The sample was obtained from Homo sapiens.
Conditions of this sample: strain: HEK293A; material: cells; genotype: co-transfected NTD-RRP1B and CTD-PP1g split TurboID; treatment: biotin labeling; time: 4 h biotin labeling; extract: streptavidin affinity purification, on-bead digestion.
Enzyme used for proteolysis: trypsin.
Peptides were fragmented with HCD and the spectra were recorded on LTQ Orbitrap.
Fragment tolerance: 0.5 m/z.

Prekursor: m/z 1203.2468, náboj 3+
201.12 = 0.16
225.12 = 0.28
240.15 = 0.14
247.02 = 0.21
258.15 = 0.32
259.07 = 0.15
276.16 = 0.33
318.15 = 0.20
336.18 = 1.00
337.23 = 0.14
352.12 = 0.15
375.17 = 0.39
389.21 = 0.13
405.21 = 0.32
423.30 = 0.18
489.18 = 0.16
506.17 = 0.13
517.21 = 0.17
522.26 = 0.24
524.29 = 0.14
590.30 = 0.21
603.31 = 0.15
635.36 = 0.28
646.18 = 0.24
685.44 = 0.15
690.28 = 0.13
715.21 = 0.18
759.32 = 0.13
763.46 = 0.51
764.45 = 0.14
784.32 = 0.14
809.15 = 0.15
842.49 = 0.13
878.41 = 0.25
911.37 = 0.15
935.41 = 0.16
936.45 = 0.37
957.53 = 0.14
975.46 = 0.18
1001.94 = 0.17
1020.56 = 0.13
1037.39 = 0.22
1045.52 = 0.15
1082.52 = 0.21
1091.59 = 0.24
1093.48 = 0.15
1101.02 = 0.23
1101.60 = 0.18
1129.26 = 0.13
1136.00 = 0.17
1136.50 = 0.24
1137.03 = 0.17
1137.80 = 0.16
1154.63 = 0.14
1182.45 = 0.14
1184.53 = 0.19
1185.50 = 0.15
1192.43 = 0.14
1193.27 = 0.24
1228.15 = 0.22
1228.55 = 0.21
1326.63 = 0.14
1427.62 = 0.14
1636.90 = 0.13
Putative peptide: VVHSYEELEENYTRAYSEALAAFGN[Deamidated]GALFVEK 0.95
Monoisotopic mass: 3606.7155 Da
Precursor mass error: +0.9 ppm
Explained intensity: 46%
Species: Homo sapiens
Observed mass: 3606.719 Da
Residues the ladder does not order: V1-H3, Y5-E6, E7-L8, E9-A19, G26-A27
Interpreted peaks: y2-H2O (258.15); y2 (276.16); b3-H2O or y5++ (318.15); b3 (336.18); y3 (375.17); b4-H2O (405.21); b4 (423.30); y4 (522.26); y5 (635.36); b6 (715.21); y7 (763.46); y7 isotope (764.45); y8 (878.41); y9 (935.41); b8 (957.53); y10 (1082.52); b18-H2O++ or y29+++ (1091.59); b19++ (1136.00); b31+++ (1154.63); b20++ (1192.43); b21++ (1228.15); y24++ (1326.63); y29++ (1636.90)